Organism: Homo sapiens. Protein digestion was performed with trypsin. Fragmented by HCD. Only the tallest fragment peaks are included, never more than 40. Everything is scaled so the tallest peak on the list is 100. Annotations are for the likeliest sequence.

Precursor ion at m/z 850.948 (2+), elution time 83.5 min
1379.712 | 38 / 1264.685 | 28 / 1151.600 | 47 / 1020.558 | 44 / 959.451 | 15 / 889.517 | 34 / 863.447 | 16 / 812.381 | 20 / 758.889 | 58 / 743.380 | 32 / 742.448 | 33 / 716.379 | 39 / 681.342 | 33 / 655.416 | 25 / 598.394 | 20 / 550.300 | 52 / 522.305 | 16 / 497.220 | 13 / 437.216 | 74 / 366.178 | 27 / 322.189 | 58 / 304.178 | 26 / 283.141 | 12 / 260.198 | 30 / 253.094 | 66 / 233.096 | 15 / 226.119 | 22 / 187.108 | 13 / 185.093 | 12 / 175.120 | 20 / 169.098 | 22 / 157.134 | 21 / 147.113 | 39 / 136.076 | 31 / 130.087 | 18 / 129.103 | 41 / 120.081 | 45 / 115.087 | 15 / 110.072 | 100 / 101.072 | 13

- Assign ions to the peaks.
  * 147.113 = y1
* 260.198 = y2
* 598.394 = y5
* 655.416 = y6
* 742.448 = y7
* 889.517 = y8
* 1020.558 = y9
* 1151.600 = y10
* 1264.685 = y11
* 1379.712 = y12
* 758.889 = y13++
* 322.189 = b3
* 437.216 = b4
* 550.300 = b5
* 681.342 = b6
* 812.381 = b7
* 959.451 = b8
* 129.103 = y1-H2O
* 130.087 = y1-NH3
* 304.178 = b3-H2O
* 157.134 = a2
* 522.305 = a5
* 226.119 = int. PQ
* 253.094 = int. HD
* 283.141 = int. GPQ
* 366.178 = int. IHD
* 497.220 = int. HDLM
* 101.072 = immonium Q
* 110.072 = immonium H
* 120.081 = immonium F

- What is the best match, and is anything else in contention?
  AIHDLMMFSGPQILK
Confidence: 0.99